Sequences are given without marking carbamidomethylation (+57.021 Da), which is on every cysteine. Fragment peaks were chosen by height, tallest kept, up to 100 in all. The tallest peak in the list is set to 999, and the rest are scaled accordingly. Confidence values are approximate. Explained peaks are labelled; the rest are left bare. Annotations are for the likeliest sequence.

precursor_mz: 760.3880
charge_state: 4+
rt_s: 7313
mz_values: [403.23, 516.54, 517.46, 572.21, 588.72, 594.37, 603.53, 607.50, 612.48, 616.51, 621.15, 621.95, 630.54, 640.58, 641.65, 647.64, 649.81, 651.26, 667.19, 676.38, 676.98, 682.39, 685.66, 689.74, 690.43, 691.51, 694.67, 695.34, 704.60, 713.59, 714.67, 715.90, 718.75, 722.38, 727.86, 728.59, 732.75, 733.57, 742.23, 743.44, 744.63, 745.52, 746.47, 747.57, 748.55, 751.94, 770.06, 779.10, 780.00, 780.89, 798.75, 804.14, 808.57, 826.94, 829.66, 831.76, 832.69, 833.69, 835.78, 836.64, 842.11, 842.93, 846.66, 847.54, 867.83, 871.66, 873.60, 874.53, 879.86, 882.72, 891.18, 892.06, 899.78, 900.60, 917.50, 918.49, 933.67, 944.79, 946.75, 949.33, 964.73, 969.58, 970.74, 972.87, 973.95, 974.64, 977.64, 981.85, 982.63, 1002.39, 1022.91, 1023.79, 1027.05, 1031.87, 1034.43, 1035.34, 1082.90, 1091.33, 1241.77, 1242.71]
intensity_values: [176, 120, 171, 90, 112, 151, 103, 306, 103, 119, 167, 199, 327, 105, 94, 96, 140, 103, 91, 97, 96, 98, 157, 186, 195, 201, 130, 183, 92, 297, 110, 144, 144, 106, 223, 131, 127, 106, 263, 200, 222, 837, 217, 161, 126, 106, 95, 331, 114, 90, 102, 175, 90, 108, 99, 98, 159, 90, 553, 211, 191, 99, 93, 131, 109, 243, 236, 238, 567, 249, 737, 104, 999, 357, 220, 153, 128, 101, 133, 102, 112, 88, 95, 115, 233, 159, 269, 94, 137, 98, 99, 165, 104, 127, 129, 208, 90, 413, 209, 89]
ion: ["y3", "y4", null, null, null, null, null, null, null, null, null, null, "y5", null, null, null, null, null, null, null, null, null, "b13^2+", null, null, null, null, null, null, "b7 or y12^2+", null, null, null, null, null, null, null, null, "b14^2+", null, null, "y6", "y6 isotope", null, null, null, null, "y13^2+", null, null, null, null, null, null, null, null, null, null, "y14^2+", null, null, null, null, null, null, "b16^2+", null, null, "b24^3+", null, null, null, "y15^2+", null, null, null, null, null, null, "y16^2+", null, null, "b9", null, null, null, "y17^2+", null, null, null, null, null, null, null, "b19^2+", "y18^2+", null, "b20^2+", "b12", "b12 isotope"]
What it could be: {"VDKGLAEEQN[Deamidated]GVQLMKPIDNLDNLLDR": 0.80}

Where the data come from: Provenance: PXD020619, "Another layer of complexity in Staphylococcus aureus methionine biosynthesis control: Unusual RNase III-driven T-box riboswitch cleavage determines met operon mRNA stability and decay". Sample species: Staphylococcus aureus subsp. aureus str. Newman. For digestion, trypsin was used. Ions fragmented via CID. The fragment scans are low resolution (about ±0.5 m/z).